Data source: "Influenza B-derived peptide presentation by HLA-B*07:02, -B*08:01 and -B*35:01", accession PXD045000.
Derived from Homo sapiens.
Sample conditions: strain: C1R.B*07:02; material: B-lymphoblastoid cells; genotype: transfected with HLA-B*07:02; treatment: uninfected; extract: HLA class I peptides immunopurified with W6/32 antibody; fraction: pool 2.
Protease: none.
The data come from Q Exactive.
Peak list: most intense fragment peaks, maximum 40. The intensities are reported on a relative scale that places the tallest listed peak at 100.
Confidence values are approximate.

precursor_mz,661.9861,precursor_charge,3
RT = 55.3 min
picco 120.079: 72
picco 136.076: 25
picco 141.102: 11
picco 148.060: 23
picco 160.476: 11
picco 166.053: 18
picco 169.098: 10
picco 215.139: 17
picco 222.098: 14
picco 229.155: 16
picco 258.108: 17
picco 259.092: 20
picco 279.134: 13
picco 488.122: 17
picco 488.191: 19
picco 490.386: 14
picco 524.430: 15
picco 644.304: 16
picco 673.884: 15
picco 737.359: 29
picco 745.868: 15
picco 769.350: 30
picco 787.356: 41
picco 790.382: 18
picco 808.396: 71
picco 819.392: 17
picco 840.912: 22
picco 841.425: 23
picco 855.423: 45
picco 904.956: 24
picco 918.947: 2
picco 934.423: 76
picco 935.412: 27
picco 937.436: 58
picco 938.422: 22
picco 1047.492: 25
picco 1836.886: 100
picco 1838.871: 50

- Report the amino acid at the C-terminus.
  Residue: glutamate (E).

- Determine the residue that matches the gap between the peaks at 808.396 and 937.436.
  Taking the difference yields 129.040, in agreement with glutamate (E), residue mass 129.043.

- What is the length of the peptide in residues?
  Number of residues: 17.

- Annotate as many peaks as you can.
  148.060 y1, 737.359 y6, 808.396 y7, 937.436 y8, 787.356 b7, 934.423 b8, 1047.492 b9, 745.868 b13²⁺, 819.392 b14²⁺, 1836.886 b16, 918.947 b16²⁺, 258.108 y2-H2O, 259.092 y2-NH3, 790.382 y7-H2O, 769.350 b7-H2O, 120.079 imm(F)

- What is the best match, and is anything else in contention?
  #1 DADREVTFLEASRFAQE | almost certain, 99%

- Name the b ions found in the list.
  b7, b8, b9, b13, b14 and b16.

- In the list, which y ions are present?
  y1, y6, y7 and y8.